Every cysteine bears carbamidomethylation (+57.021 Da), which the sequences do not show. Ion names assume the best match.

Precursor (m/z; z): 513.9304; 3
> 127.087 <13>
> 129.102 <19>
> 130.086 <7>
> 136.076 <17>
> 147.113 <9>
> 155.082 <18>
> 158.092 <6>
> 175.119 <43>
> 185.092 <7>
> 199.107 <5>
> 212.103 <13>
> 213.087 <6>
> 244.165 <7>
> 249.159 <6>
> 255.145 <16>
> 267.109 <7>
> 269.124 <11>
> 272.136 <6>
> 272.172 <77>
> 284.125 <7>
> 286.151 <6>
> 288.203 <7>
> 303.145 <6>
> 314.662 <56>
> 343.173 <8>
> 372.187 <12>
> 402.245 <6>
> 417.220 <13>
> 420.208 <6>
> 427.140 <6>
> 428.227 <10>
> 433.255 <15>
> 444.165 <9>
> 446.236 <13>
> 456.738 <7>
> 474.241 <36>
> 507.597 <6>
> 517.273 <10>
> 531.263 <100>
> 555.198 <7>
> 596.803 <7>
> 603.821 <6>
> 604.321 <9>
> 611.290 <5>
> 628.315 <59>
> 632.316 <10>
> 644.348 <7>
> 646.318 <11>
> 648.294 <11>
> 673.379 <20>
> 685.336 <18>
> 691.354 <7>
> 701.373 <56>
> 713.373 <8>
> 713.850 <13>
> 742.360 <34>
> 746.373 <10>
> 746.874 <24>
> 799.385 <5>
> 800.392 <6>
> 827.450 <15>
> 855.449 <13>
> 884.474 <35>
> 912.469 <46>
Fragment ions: y1 +R (175.119), y4 +GGQ (417.220), y5 +G (474.241), y6 +G (531.263), y7 +P (628.315), y7 2+ (314.662), y8 +G (685.336), y8 2+ (343.173), y9 +G (742.360), y10 2+ +P (420.208), y15 2+ (632.316), y16 2+ +Y (713.850), b3 +LYR (433.255), b6 +PGG (644.348), b7 +G (701.373), b9 +PG (855.449), b9 2+ (428.227), b10 +G (912.469), b10 2+ (456.738), y1-NH3 (158.092), y2-NH3 (286.151), y7-NH3 (611.290), a2 (249.159), a7 (673.379), a9 (827.450), a10 (884.474), PG-CO internal (127.087), PG internal (155.082), PGG internal (212.103), PGGG internal (269.124), imm Y (136.076)
First choice: LYRPGGGPGGPGGGGQR (0.99)
Molecular formula: C65H102N24O20
Theoretical neutral mass: 1538.7702 Da
Share of listed intensity explained: 67%
Bond coverage: 12 of 16
Stretches of unproven order: P4-G6, G14-Q16

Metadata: The origin of the sample is Homo sapiens. For these spectra the fragmentation method was HCD.